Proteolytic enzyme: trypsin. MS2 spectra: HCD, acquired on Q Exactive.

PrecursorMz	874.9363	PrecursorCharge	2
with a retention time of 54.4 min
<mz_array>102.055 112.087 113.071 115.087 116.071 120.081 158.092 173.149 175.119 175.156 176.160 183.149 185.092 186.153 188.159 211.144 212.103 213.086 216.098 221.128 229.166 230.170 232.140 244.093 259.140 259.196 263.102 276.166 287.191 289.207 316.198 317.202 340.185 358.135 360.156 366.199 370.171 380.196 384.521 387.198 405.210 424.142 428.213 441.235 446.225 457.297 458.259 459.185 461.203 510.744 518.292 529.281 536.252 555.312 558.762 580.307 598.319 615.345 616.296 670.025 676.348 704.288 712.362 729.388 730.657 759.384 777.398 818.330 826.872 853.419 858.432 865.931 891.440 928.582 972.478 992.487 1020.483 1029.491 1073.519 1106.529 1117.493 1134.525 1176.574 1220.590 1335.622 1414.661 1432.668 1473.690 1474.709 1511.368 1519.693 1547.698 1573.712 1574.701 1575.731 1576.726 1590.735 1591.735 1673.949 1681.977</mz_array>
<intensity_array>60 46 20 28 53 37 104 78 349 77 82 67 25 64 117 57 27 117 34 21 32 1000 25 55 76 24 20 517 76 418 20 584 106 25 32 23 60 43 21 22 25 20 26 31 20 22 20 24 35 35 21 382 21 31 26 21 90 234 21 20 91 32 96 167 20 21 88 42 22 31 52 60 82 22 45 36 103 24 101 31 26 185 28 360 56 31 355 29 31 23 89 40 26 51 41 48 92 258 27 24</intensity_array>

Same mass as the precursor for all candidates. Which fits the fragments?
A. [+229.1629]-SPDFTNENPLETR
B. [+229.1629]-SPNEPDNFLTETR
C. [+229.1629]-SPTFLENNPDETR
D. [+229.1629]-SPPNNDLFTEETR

The answer is A, [+229.1629]-SPDFTNENPLETR.

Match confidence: 0.99
Interpreted peaks: 175.12 is y1; 276.17 is y2; 405.21 is y3; 518.29 is y4; 615.35 is y5; 729.39 is y6; 858.43 is y7; 972.48 is y8; 1073.52 is y9; 1220.59 is y10; 1335.62 is y11; 1432.67 is y12; 317.20 is b1; 529.28 is b3; 676.35 is b4; 777.40 is b5; 891.44 is b6; 1020.48 is b7; 1134.53 is b8; 158.09 is y1-17; 259.14 is y2-17; 387.20 is y3-18; 598.32 is y5-17; 712.36 is y6-17; 1414.66 is y12-18; 759.38 is b5-18; 1117.49 is b8-17; 289.21 is a1; 992.49 is a7; 1106.53 is a8; 865.93 is precursor-18^2; 183.15 is int(PL-28); 185.09 is int(PD-28); 211.14 is int(PL); 212.10 is int(NP); 213.09 is int(PD); 216.10 is int(TN); 244.09 is int(NE); 263.10 is int(DF); 340.19 is int(PLE); 358.14 is int(NEN); 360.16 is int(PDF); 441.24 is int(PLET); 459.19 is int(TNEN); 461.20 is int(PDFT); 704.29 is int(PDFTNE); 102.06 is E immonium; 112.09 is R-17 immonium; 120.08 is F immonium; 230.17 is tag ion